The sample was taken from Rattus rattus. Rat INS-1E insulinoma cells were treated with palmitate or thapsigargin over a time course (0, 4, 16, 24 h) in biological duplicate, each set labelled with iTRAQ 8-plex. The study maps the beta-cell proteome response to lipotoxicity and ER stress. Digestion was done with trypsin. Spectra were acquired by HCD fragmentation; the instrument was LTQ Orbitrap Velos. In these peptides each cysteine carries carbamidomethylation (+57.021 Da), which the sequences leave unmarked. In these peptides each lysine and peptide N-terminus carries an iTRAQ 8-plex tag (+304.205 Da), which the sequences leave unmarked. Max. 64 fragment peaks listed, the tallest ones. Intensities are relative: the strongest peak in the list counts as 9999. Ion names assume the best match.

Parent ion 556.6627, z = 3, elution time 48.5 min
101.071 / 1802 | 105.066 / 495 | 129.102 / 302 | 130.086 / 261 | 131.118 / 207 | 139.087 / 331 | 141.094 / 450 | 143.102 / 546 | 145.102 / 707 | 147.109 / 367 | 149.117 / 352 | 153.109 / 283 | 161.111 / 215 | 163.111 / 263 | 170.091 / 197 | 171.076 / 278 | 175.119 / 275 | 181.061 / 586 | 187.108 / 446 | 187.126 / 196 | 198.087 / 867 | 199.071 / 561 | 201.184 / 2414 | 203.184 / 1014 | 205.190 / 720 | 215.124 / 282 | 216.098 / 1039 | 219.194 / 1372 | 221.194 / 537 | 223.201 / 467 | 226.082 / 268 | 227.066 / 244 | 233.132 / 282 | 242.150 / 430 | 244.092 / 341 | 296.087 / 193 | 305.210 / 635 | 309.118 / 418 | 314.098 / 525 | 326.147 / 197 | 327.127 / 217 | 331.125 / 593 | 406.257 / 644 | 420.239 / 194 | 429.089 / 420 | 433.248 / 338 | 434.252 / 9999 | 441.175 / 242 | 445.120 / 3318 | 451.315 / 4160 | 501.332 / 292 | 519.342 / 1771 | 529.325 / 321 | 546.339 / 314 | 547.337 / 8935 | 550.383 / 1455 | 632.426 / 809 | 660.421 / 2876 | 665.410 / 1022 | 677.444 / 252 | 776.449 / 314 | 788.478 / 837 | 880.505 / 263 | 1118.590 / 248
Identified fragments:
451.315 → y1
550.383 → y2
665.410 → y3
880.505 → y5
434.252 → b1
547.337 → b2
660.421 → b3
788.478 → b4
1118.590 → b7
529.325 → b2-H2O
406.257 → a1
519.342 → a2
632.426 → a3
198.087 → QS-H2O internal
216.098 → QS internal
242.150 → LQ internal
244.092 → QD internal
331.125 → SQD internal
101.071 → imm. Q
305.210 → cleaved tag
Proposed sequence: ELLQSQDVK
Certainty: very strong, 99%
Molecular formula: C59[13C]14H126N18[15N]2O23 | Matched intensity: 64% | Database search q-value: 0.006 | Measured neutral mass: 1666.966 Da | Residues the ladder does not order: S5-Q6